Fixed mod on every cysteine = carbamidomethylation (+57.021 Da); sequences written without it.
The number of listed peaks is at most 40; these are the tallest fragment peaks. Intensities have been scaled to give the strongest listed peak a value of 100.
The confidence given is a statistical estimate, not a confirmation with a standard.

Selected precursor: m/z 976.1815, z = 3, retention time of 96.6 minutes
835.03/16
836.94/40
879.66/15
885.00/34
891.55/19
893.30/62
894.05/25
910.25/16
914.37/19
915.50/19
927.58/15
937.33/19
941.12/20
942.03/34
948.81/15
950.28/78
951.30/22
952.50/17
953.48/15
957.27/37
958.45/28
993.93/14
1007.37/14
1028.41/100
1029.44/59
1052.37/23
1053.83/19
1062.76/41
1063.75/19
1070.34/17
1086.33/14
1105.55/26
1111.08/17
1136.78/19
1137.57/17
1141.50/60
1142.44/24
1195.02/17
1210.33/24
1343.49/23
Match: IQLINNMLDKVNEM[Oxidation]IIGGGMAFTFLK
Confidence: 65%
Other candidates: IQLINNM[Oxidation]LDKVNEMIIGGGMAFTFLK (prob. 25%)
The doubt is over which residue is modified.
Observed mass: 2925.523 Da
Explained peaks under the best match: {"836.94": "b14^2", "893.30": "b15^2", "914.37": "y8", "941.12": "b16-H2O^2", "950.28": "b16^2", "993.93": "y18^2", "1028.41": "y10", "1029.44": "y10+i", "1136.78": "b21^2", "1141.50": "y11", "1142.44": "y11+i", "1210.33": "b22^2", "1343.49": "y24^2"}

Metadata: Proteolysis was carried out with trypsin. The data were collected using CID fragmentation. Fragment tolerance: 0.5 m/z.